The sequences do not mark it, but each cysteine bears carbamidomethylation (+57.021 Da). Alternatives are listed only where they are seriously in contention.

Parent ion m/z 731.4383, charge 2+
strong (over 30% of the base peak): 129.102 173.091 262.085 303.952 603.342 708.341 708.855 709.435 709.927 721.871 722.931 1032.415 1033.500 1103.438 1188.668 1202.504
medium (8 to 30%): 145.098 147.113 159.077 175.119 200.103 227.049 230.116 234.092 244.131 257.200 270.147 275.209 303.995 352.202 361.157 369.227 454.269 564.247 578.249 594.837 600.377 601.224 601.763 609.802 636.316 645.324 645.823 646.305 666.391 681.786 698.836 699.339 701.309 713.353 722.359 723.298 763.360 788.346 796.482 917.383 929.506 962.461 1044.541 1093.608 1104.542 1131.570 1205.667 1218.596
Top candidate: KKPNATRPVTPPR (confidence 0.90)
Elemental formula: C64H112N22O17; Precursor error: +3.1 ppm; Explained intensity: 21%; Source protein: Serine/threonine-protein phosphatase PP1-gamma catalytic subunit (PPP1CC, P36873); Measured neutral mass: 1460.862 Da; Residues whose order the peaks leave open: P3-R7, P8-T10
Peak annotations:
p-NH3²⁺: 722.931
y11²⁺: 603.342
y11-NH3: 1188.668
y1: 175.119
y11-NH3²⁺: 594.837
y6: 666.391
b7: 796.482
b2: 257.200
y3: 369.227
y3-NH3: 352.202
y11: 1205.667
Likely co-fragmented peptide: TCVADESHAGCEK (2+, m/z 732.30): y1 147.113, b2 262.085, b3 361.157, y5 564.247, y6 701.309, y8 917.383, y9 1032.415

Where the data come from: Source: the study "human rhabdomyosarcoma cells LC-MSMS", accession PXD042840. Sample origin: Homo sapiens. The sample: strain: RD cell line; EV-A71 strain H; material: cells; medium: DMEM with 2% FBS; treatment: EV-A71 infection + vehicle (PBS); dose: MOI 0.01; time: 24 h. The digesting enzyme was trypsin. MS/MS on Q Exactive HF, fragmentation by HCD.